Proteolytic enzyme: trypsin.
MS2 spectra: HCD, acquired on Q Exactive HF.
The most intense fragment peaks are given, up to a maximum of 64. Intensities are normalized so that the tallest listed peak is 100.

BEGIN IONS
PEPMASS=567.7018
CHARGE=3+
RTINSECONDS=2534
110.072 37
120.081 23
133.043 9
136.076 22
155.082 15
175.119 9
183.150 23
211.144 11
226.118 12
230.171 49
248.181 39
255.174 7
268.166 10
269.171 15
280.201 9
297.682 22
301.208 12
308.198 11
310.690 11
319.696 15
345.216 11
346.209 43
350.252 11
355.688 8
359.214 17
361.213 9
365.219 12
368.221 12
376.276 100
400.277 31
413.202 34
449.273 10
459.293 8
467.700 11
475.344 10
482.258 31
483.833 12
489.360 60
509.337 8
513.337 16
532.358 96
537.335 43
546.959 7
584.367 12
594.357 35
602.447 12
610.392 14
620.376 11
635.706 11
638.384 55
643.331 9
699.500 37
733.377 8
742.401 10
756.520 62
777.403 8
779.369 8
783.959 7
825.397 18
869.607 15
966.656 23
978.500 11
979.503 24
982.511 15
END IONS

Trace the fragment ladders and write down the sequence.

Precursor: m/z 567.7018; charge: 3+; neutral mass: 1700.084 Da.

In the y series, reading runs from the C-terminus and begins at water plus a proton (19.018):
y1 376.276: +357.258 = K(+229.16)
y2 489.360: +113.084 = L/I
y3 602.447: +113.087 = L/I
y4 699.500: +97.053 = P
y5 756.520: +57.020 = G
y6 869.607: +113.087 = L/I
y7 966.656: +97.049 = P
From the final y ion to the whole peptide (MH+): 734.43 = residues left unassigned

The b ions, taken from the N-terminus, build up from a proton (1.007):
b1 301.208: +300.201 = A with the terminal +229.16
b2 400.277: +99.069 = V
b3 537.335: +137.058 = H
b4 638.384: +101.049 = T

Given the precursor mass, the b ion at 638.384 and the y ion at 966.656 break bonds that are 97.06 apart: P

Peptide: (tmt)-AVHTPPLGPILK(tmt) | calculated mass: 1700.075 Da. Note that the steps do not separate L from I.

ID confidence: very strong, 99%
Explained peaks: 110.072 = Imm-H, 155.082 = int GP, 183.150 = int PL-CO, 211.144 = int PL, 230.171 = cleaved tag, 268.166 = int PLG, 269.171 = b3++, 301.208 = b1, 308.198 = int PPL, 310.690 = b4-H2O++, 319.696 = b4++, 350.252 = y4++, 359.214 = b5-H2O++, 365.219 = int PPLG, 368.221 = b5++, 376.276 = y1, 400.277 = b2, 483.833 = y7++, 489.360 = y2, 509.337 = a3, 532.358 = y8++, 537.335 = b3, 602.447 = y3, 610.392 = a4, 620.376 = b4-H2O, 638.384 = b4, 699.500 = y4, 756.520 = y5, 869.607 = y6, 966.656 = y7